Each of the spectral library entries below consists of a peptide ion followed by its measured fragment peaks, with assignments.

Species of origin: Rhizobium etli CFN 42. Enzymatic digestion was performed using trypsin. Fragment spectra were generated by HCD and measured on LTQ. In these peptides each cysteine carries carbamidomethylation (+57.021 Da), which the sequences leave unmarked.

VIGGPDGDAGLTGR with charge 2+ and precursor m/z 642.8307
110.0717 12
129.1107 40
136.0761 8
175.1195 26 y1
178.2618 18
183.1496 7
185.1654 58 a2
199.1811 12
213.0878 6 int. PD
213.1603 17 b2
227.1760 6
228.1349 8 int. IGG
230.1144 8
231.1537 9
270.1817 5 b3
287.2165 5
302.1913 5
333.1891 7 y3
360.1965 9
373.2287 7
391.1982 5
398.2081 7
445.2968 14
470.7303 5 y10-H2O 2+
479.7344 31 y10 2+
502.2715 6
503.2960 14 y5
508.2444 9 y11 2+
536.7562 7 y12 2+
545.2713 7
574.3330 25 y6
576.8107 8
579.2922 14
592.7924 6
615.3545 6
625.2933 5
654.3691 9
658.3549 5
671.3935 69
680.7792 6
685.3806 7
689.3578 7 y7
699.3693 5
722.3306 4
723.3343 5
746.3814 23 y8
784.4778 23
791.4457 5
795.4128 12
836.4164 7
849.9373 9
850.4368 11
861.4080 11 y9
907.4592 5
913.5201 31
942.4807 10
947.5338 7
958.4609 22 y10
1015.4841 12 y11
1054.5276 12
1055.5607 5
1072.5048 100 y12
1084.5992 6
1143.6665 5
Probability: 99%

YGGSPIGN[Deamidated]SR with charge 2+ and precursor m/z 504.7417
110.0717 20
129.1105 6
136.0761 67 Y immonium
145.0610 3 int. GS
148.0760 3
157.1343 2
175.1194 15 y1
178.2608 9
183.1496 10 int. PI-CO
185.0925 4 int. SP
185.1287 3
193.0976 9 a2
202.0823 3 int. GGS
211.1443 5 int. PI
215.1396 3
221.0926 31 b2
235.1195 11
240.0984 2
245.0923 3
262.1516 43 y2
278.1142 17 b3
288.2038 6
311.1353 3
319.1415 3
320.1249 7
322.6723 27 y6 2+
330.1924 4
337.1519 10 a4
340.1868 5
345.2249 3
347.1357 14 b4-H2O
357.1837 4 y7-H2O 2+
365.1463 10 b4
366.1887 4 y7 2+
377.1778 2 y3
383.1926 5 int. PIGN[Deamidated]
385.6940 3 y8-H2O 2+
434.2006 21 y4
435.7662 15
447.2517 2
482.2858 3
495.2905 54
495.7421 2 precursor-H2O 2+
547.2843 11 y5
598.3134 4
626.3278 3 y6-H2O
627.3106 3 y6-NH3
643.3563 2
644.3376 100 y6
659.3842 8
660.3875 13
679.3652 3
692.3207 2
731.3701 9 y7
763.4700 2
770.3824 2 y8-H2O
772.4706 5
773.4722 14
788.3915 33 y8
824.3933 3
827.4025 5 y9-H2O
845.4128 52 y9
869.5215 5
870.5249 32
Probability: 99%